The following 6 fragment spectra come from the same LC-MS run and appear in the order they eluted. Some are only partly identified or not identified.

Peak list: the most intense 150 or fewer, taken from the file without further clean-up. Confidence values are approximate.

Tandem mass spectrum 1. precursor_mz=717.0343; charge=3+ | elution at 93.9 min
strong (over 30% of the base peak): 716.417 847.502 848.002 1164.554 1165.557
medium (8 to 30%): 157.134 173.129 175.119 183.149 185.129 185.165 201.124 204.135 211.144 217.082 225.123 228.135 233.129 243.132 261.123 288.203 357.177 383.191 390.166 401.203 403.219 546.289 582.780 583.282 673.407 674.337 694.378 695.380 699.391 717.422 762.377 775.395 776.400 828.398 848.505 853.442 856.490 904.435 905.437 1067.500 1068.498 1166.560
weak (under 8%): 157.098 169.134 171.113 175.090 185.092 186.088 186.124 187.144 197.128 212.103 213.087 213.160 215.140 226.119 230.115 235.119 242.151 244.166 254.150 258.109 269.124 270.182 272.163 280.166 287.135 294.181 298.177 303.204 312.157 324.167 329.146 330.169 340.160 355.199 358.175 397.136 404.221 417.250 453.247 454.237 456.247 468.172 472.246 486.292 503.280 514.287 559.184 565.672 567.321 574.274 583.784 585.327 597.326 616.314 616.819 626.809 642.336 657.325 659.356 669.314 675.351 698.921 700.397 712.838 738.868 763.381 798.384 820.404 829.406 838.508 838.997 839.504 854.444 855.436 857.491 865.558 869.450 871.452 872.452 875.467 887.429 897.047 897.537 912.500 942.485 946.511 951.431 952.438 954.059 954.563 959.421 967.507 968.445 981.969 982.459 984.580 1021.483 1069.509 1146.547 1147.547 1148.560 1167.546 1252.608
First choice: ALSEIAGQTLPYETQEEIR as its M+1 isotope
Confidence: very high, 99%
Marked peaks:
m/z 175.119: y1
m/z 288.203: y2
m/z 417.250: y3
m/z 546.289: y4
m/z 775.395: y6
m/z 904.435: y7
m/z 1067.500: y8
m/z 1164.554: y9
m/z 582.780: y9(2+)
m/z 185.129: b2
m/z 272.163: b3
m/z 401.203: b4
m/z 514.287: b5
m/z 585.327: b6
m/z 871.452: b9
m/z 657.325: y5-NH3
m/z 1146.547: y9-H2O
m/z 254.150: b3-H2O
m/z 383.191: b4-H2O
m/z 853.442: b9-H2O
m/z 967.507: b10-NH3
m/z 157.134: a2
m/z 244.166: a3
m/z 486.292: a5
m/z 242.151: int(IAG)
m/z 269.124: int(GQT-H2O)
m/z 287.135: int(GQT)
m/z 312.157: int(LSE-H2O)
m/z 330.169: int(LSE)
m/z 358.175: int(AGQT)
m/z 390.166: int(PYE)
m/z 583.282: y9(2+) isotope
m/z 583.784: y9(2+) 2nd isotope
m/z 776.400: y6 isotope
m/z 854.444: b9-H2O isotope
m/z 872.452: b9 isotope
m/z 905.437: y7 isotope
m/z 1068.498: y8 isotope
m/z 1069.509: y8 2nd isotope
m/z 1147.547: y9-H2O isotope
m/z 1165.557: y9 isotope
m/z 1166.560: y9 2nd isotope

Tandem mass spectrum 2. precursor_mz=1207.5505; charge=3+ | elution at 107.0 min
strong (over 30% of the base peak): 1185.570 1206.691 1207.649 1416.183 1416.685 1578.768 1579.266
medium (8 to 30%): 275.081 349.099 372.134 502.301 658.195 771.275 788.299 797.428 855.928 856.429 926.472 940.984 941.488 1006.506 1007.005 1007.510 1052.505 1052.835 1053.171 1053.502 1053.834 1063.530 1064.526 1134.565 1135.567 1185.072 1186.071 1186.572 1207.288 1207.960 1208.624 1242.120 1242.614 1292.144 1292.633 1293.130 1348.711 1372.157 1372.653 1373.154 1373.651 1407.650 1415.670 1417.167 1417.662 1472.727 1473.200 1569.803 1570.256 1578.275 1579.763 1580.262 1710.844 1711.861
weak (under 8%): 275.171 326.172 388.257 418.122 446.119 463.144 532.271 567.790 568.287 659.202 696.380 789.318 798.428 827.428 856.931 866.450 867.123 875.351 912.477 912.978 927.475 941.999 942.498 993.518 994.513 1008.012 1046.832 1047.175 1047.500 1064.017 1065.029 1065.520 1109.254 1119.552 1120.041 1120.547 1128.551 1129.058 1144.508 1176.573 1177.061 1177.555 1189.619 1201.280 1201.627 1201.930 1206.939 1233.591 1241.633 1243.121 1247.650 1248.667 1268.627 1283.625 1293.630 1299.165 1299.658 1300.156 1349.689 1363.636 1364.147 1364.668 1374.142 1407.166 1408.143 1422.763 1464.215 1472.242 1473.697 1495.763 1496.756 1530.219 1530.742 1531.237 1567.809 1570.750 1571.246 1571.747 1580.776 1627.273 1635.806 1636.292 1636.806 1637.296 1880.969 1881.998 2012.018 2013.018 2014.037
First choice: GMC[+57.0215]NPDLSC[+57.0215]TINQDMGLGSAFTIAHETGHNLGAK as its M+3 isotope
Confidence: moderate, 65%
Other contenders: GMC[+57.0215]NPDLSC[+57.0215]TINQ[+0.9840]DMGLGSAFTIAHETGHNLGAK as its M+2 isotope [very low, 15%]; GMC[+57.0215]NPDLSC[+57.0215]TIN[+0.9840]QDMGLGSAFTIAHETGHNLGAK as its M+2 isotope [very low, 15%]
Deamidation and a 13C precursor both add about 1 Da.
Marked peaks for the first candidate:
m/z 275.171: y3
m/z 388.257: y4
m/z 502.301: y5
m/z 696.380: y7
m/z 797.428: y8
m/z 926.472: y9
m/z 1063.530: y10
m/z 532.271: y10(2+)
m/z 1134.565: y11
m/z 567.790: y11(2+)
m/z 1247.650: y12
m/z 1348.711: y13
m/z 1495.763: y14
m/z 827.428: y16(2+)
m/z 1710.844: y17
m/z 855.928: y17(2+)
m/z 912.477: y18(2+)
m/z 1880.969: y19
m/z 940.984: y19(2+)
m/z 2012.018: y20
m/z 1006.506: y20(2+)
m/z 1064.017: y21(2+)
m/z 1185.072: y23(2+)
m/z 1241.633: y24(2+)
m/z 1292.144: y25(2+)
m/z 1372.157: y26(2+)
m/z 1415.670: y27(2+)
m/z 1578.275: y30(2+)
m/z 349.099: b3
m/z 463.144: b4
m/z 788.299: b7
m/z 875.351: b8
m/z 1635.806: y16-H2O
m/z 1119.552: y22-NH3(2+)
m/z 1176.573: y23-NH3(2+)
m/z 1283.625: y25-NH3(2+)
m/z 1363.636: y26-NH3(2+)
m/z 1407.166: y27-NH3(2+)
m/z 446.119: b4-NH3
m/z 658.195: b6-NH3
m/z 771.275: b7-NH3
m/z 275.081: int(C[+57.0215]N)
m/z 326.172: int(PDL)
m/z 372.134: int(C[+57.0215]NP)
m/z 568.287: y11(2+) isotope
m/z 659.202: b6-NH3 isotope
m/z 798.428: y8 isotope
m/z 856.429: y17(2+) isotope
m/z 856.931: y17(2+) 2nd isotope
m/z 912.978: y18(2+) isotope
m/z 927.475: y9 isotope
m/z 941.488: y19(2+) isotope
m/z 1007.005: y20(2+) isotope
m/z 1007.510: y20(2+) 2nd isotope
m/z 1008.012: y20(2+) 3rd isotope
m/z 1064.526: y21(2+) isotope
m/z 1065.029: y21(2+) 2nd isotope
m/z 1135.567: y11 isotope
m/z 1185.570: y23(2+) isotope
m/z 1186.071: y23(2+) 2nd isotope
m/z 1186.572: y23(2+) 3rd isotope
m/z 1364.147: y26-NH3(2+) isotope
m/z 1372.653: y26(2+) isotope
m/z 1373.154: y26(2+) 2nd isotope
m/z 1373.651: y26(2+) 3rd isotope
m/z 1416.183: y27(2+) isotope
m/z 1416.685: y27(2+) 2nd isotope
m/z 1496.756: y14 isotope
m/z 1578.768: y30(2+) isotope
m/z 1579.266: y30(2+) 2nd isotope
m/z 1579.763: y30(2+) 3rd isotope
m/z 1636.806: y16-H2O isotope
m/z 1711.861: y17 isotope
m/z 2013.018: y20 isotope
m/z 2014.037: y20 2nd isotope

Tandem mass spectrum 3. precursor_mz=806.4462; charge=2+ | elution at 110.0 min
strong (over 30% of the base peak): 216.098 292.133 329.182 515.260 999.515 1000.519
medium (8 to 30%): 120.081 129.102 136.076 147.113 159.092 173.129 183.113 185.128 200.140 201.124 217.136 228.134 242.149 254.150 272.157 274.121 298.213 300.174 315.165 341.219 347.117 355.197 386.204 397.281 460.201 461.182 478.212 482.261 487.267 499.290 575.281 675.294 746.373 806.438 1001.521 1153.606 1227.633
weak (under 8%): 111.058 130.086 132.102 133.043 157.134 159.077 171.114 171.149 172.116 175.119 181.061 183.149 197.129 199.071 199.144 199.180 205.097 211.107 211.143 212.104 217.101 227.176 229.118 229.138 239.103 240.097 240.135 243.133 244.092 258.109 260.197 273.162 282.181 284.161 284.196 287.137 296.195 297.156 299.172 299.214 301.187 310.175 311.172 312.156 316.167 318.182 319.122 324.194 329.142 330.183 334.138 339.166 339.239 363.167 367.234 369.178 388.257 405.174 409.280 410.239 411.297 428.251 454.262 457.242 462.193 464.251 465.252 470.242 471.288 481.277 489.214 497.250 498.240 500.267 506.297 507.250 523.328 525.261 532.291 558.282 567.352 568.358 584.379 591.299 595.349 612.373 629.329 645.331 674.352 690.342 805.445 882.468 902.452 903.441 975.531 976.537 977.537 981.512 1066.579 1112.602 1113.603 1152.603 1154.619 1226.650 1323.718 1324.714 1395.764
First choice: LASLNIPGVTSTFYK as its M+1 isotope
Confidence: very high, 99%
Marked peaks:
m/z 147.113: y1
m/z 310.175: y2
m/z 457.242: y3
m/z 558.282: y4
m/z 645.331: y5
m/z 746.373: y6
m/z 902.452: y8
m/z 999.515: y9
m/z 500.267: y9(2+)
m/z 1112.602: y10
m/z 1226.650: y11
m/z 185.128: b2
m/z 272.157: b3
m/z 499.290: b5
m/z 612.373: b6
m/z 129.102: y1-H2O
m/z 130.086: y1-NH3
m/z 981.512: y9-H2O
m/z 254.150: b3-H2O
m/z 367.234: b4-H2O
m/z 481.277: b5-H2O
m/z 482.261: b5-NH3
m/z 595.349: b6-NH3
m/z 157.134: a2
m/z 584.379: a6
m/z 297.156: int(SLN-H2O)
m/z 315.165: int(SLN)
m/z 341.219: int(LNI)
m/z 355.197: int(PGVT)
m/z 386.204: int(ASLN)
m/z 428.251: int(SLNI)
m/z 120.081: immonium F
m/z 136.076: immonium Y
m/z 273.162: b3 isotope
m/z 316.167: int(SLN) isotope
m/z 1000.519: y9 isotope
m/z 1001.521: y9 2nd isotope
m/z 1113.603: y10 isotope

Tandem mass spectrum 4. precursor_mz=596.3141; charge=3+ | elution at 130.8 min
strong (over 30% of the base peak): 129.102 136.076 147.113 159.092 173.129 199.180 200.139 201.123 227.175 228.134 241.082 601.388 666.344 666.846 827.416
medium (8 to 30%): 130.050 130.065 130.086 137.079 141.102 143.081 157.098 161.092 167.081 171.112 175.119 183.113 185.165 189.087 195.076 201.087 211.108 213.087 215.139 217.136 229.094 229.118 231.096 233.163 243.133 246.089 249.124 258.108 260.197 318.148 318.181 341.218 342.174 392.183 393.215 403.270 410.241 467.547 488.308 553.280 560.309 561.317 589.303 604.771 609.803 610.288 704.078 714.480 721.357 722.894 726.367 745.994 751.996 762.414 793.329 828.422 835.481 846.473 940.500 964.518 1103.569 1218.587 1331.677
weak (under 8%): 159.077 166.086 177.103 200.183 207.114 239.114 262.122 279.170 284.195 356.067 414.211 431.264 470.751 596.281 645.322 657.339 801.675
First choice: INNIIDYLTHEVWR as its M+1 isotope
Confidence: very high, 99%
Marked peaks:
m/z 175.119: y1
m/z 589.303: y4
m/z 726.367: y5
m/z 827.416: y6
m/z 414.211: y6(2+)
m/z 940.500: y7
m/z 470.751: y7(2+)
m/z 1103.569: y8
m/z 1218.587: y9
m/z 609.803: y9(2+)
m/z 1331.677: y10
m/z 666.344: y10(2+)
m/z 722.894: y11(2+)
m/z 228.134: b2
m/z 342.174: b3
m/z 657.339: y10-H2O(2+)
m/z 211.108: b2-NH3
m/z 200.139: a2
m/z 341.218: int(NII)
m/z 392.183: int(IDY)
m/z 136.076: immonium Y
m/z 159.092: immonium W
m/z 137.079: immonium Y isotope
m/z 666.846: y10(2+) isotope
m/z 828.422: y6 isotope

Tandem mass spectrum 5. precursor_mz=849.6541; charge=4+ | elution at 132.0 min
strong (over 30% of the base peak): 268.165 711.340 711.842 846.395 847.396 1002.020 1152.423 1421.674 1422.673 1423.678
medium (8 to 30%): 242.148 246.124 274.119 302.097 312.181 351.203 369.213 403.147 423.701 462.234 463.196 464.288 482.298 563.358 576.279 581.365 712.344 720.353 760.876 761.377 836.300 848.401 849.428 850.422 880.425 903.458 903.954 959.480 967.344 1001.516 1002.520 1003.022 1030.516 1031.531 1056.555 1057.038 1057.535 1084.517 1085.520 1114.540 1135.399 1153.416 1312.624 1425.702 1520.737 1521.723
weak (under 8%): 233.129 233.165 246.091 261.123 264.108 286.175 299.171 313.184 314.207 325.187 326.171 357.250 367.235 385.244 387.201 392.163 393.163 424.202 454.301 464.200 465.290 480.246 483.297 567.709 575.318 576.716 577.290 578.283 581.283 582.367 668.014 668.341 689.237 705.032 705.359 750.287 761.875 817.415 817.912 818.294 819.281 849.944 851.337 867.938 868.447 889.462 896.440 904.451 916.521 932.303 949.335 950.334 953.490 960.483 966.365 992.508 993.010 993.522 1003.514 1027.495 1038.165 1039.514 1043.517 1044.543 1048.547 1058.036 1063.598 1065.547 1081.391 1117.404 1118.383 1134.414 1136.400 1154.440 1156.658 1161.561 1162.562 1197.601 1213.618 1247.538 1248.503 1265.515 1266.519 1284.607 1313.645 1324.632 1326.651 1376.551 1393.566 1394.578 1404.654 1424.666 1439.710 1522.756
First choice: DADTGDNFMNAIQPVATLVPYMALPGNHEHR as its M+1 isotope
Confidence: very high, 99%
Marked peaks:
m/z 312.181: y2
m/z 578.283: y4
m/z 846.395: y7
m/z 423.701: y7(2+)
m/z 959.480: y8
m/z 480.246: y8(2+)
m/z 1030.516: y9
m/z 1161.561: y10
m/z 581.283: y10(2+)
m/z 1324.632: y11
m/z 1421.674: y12
m/z 711.340: y12(2+)
m/z 1520.737: y13
m/z 760.876: y13(2+)
m/z 817.415: y14(2+)
m/z 867.938: y15(2+)
m/z 903.458: y16(2+)
m/z 1001.516: y18(2+)
m/z 668.014: y18(3+)
m/z 1065.547: y19(2+)
m/z 302.097: b3
m/z 403.147: b4
m/z 689.237: b7
m/z 836.300: b8
m/z 967.344: b9
m/z 1081.391: b10
m/z 1152.423: b11
m/z 1265.515: b12
m/z 1393.566: b13
m/z 1404.654: y12-NH3
m/z 992.508: y18-H2O(2+)
m/z 993.010: y18-NH3(2+)
m/z 1057.038: y19-NH3(2+)
m/z 818.294: b8-H2O
m/z 819.281: b8-NH3
m/z 949.335: b9-H2O
m/z 1134.414: b11-H2O
m/z 1135.399: b11-NH3
m/z 1376.551: b13-NH3
m/z 233.129: int(PY-CO)
m/z 242.148: int(IQ)
m/z 246.091: int(MN)
m/z 261.123: int(PY)
m/z 268.165: int(PVA)
m/z 286.175: int(ATL)
m/z 299.171: int(NAI)
m/z 313.184: int(AIQ)
m/z 314.207: int(TLV)
m/z 325.187: int(QPV)
m/z 369.213: int(PVAT)
m/z 385.244: int(VATL)
m/z 392.163: int(PYM)
m/z 482.298: int(PVATL)
m/z 581.365: int(PVATLV)
m/z 393.163: int(PYM) isotope
m/z 424.202: y7(2+) isotope
m/z 483.297: int(PVATL) isotope
m/z 582.367: int(PVATLV) isotope
m/z 711.842: y12(2+) isotope
m/z 712.344: y12(2+) 2nd isotope
m/z 761.377: y13(2+) isotope
m/z 761.875: y13(2+) 2nd isotope
m/z 817.912: y14(2+) isotope
m/z 847.396: y7 isotope
m/z 848.401: y7 2nd isotope
m/z 868.447: y15(2+) isotope
m/z 903.954: y16(2+) isotope
m/z 904.451: y16(2+) 2nd isotope
m/z 950.334: b9-H2O isotope
m/z 960.483: y8 isotope
m/z 1002.020: y18(2+) isotope
m/z 1002.520: y18(2+) 2nd isotope
m/z 1003.022: y18(2+) 3rd isotope
m/z 1057.535: y19-NH3(2+) isotope
m/z 1058.036: y19-NH3(2+) 2nd isotope
m/z 1136.400: b11-NH3 isotope
m/z 1153.416: b11 isotope
m/z 1162.562: y10 isotope
m/z 1266.519: b12 isotope
m/z 1394.578: b13 isotope
m/z 1422.673: y12 isotope
m/z 1423.678: y12 2nd isotope

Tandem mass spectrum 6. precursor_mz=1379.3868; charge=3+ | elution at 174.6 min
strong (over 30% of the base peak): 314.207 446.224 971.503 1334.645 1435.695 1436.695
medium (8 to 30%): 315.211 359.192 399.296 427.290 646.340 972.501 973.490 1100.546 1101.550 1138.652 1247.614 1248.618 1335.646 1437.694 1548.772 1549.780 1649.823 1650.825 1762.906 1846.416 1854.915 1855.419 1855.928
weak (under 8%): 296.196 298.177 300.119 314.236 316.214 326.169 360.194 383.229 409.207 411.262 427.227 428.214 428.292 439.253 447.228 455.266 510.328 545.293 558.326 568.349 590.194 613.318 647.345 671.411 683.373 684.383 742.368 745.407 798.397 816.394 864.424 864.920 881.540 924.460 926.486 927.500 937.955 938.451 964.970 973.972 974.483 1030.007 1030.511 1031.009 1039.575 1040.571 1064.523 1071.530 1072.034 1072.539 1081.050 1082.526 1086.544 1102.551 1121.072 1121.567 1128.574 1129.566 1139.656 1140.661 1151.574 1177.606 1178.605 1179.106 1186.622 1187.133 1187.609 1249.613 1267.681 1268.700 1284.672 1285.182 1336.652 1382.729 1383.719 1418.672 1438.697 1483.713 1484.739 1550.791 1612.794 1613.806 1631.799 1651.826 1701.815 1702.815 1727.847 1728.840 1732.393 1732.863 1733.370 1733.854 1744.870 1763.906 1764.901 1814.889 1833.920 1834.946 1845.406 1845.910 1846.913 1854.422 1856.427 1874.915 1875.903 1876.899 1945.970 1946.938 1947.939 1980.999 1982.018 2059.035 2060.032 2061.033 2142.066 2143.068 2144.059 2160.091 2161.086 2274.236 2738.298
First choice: SILIPFPIIDDKLVEDTEDFALTLTSFEPEVTVSPDK as its M+2 isotope
Confidence: very high, 99%
Marked peaks:
m/z 359.192: y3
m/z 446.224: y4
m/z 545.293: y5
m/z 646.340: y6
m/z 745.407: y7
m/z 971.503: y9
m/z 1100.546: y10
m/z 1247.614: y11
m/z 1334.645: y12
m/z 1435.695: y13
m/z 1548.772: y14
m/z 1649.823: y15
m/z 1762.906: y16
m/z 1980.999: y18
m/z 1854.422: y33(2+)
m/z 314.207: b3
m/z 427.290: b4
m/z 671.411: b6
m/z 881.540: b8
m/z 1186.622: b21(2+)
m/z 428.214: y4-H2O
m/z 1082.526: y10-H2O
m/z 1418.672: y13-NH3
m/z 1631.799: y15-H2O
m/z 1845.406: y33-H2O(2+)
m/z 296.196: b3-H2O
m/z 1177.606: b21-H2O(2+)
m/z 1284.672: b23-H2O(2+)
m/z 399.296: a4
m/z 300.119: int(SPD)
m/z 326.169: int(PEV)
m/z 439.253: int(PIID)
m/z 455.266: int(IPFP)
m/z 568.349: int(PFPII)
m/z 613.318: int(PEVTVS)
m/z 683.373: int(PFPIID)
m/z 315.211: b3 isotope
m/z 316.214: b3 2nd isotope
m/z 360.194: y3 isotope
m/z 428.292: b4 isotope
m/z 447.228: y4 isotope
m/z 647.345: y6 isotope
m/z 684.383: int(PFPIID) isotope
m/z 972.501: y9 isotope
m/z 1101.550: y10 isotope
m/z 1102.551: y10 2nd isotope
m/z 1187.133: b21(2+) isotope
m/z 1248.618: y11 isotope
m/z 1249.613: y11 2nd isotope
m/z 1285.182: b23-H2O(2+) isotope
m/z 1335.646: y12 isotope
m/z 1336.652: y12 2nd isotope
m/z 1436.695: y13 isotope
m/z 1437.694: y13 2nd isotope
m/z 1438.697: y13 3rd isotope
m/z 1549.780: y14 isotope
m/z 1550.791: y14 2nd isotope
m/z 1650.825: y15 isotope
m/z 1651.826: y15 2nd isotope
m/z 1763.906: y16 isotope
m/z 1764.901: y16 2nd isotope
m/z 1845.910: y33-H2O(2+) isotope
m/z 1846.416: y33-H2O(2+) 2nd isotope
m/z 1846.913: y33-H2O(2+) 3rd isotope
m/z 1854.915: y33(2+) isotope
m/z 1855.419: y33(2+) 2nd isotope
m/z 1855.928: y33(2+) 3rd isotope
m/z 1982.018: y18 isotope

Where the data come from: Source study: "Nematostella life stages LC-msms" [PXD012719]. Taxonomy: Nematostella vectensis. The study compares proteomes, especially toxin abundances, across life stages of the sea anemone Nematostella vectensis. Unfertilized eggs (4 replicates) were re-run separately from other stages to avoid carry-over of abundant adult toxins, and one adult female sample was re-run for comparability with the earlier dataset. Enzyme: trypsin. Setup: Q Exactive, HCD.